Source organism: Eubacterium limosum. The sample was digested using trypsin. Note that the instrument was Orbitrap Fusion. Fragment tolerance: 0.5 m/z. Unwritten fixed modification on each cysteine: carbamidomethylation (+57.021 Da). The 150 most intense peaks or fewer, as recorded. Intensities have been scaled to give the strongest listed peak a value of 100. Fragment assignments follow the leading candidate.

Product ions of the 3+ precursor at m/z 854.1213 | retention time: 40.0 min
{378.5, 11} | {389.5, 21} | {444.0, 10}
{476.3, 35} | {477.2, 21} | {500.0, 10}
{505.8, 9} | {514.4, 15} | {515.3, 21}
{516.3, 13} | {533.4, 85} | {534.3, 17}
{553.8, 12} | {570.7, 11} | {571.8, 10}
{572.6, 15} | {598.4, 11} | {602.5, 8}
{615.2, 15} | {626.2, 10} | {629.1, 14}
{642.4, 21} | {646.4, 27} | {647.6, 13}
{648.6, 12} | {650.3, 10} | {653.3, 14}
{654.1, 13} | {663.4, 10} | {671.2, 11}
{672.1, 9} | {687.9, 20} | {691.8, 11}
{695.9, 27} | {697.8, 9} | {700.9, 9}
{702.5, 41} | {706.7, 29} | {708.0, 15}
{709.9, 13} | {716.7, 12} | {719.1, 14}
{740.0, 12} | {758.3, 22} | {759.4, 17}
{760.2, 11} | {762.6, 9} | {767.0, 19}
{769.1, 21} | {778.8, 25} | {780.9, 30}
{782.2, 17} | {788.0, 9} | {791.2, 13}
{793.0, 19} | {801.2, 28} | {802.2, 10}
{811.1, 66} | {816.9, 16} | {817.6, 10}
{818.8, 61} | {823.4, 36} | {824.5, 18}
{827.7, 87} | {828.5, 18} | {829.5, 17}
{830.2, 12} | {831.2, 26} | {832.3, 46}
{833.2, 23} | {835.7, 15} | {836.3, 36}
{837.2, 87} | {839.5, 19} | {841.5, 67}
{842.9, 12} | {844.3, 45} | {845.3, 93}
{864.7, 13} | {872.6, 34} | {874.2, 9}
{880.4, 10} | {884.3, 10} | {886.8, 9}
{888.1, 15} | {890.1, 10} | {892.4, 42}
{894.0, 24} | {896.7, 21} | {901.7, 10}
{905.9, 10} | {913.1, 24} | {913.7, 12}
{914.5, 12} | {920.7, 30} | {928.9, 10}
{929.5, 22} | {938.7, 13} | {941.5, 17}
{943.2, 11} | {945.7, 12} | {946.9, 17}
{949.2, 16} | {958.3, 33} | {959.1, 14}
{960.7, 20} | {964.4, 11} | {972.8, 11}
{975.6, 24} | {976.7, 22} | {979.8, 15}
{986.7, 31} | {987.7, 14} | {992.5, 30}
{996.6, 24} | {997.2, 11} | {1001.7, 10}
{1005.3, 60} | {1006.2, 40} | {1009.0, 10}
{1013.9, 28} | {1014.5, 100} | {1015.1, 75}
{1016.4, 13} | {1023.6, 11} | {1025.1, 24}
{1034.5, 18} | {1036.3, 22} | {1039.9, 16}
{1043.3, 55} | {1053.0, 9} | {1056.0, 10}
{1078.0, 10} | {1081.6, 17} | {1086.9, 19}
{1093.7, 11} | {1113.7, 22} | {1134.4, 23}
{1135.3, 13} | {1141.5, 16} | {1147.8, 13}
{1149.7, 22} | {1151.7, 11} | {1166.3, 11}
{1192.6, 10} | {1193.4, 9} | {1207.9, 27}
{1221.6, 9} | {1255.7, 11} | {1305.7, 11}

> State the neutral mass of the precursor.
Take the m/z, subtract 1.00728, multiply what remains by 3, and you get 2559.342 Da.

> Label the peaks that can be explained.
476.3 y4+
533.4 y5+
534.3 y5+ isotope
646.4 y6+
671.2 b6+
706.7 b13++
709.9 y13++
788.0 b14++
845.3 b15++
872.6 y8+
901.7 b16++
945.7 y17++
958.3 b17++
986.7 y9+
987.7 y9+ isotope
1014.5 b18++
1043.3 b19++
1086.9 b20++
1149.7 y10+
1207.9 b22++
1255.7 b11+
1305.7 y12+

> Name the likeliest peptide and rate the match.
1. HIMTSTPPNYLGVYNLILGSLEK	0.99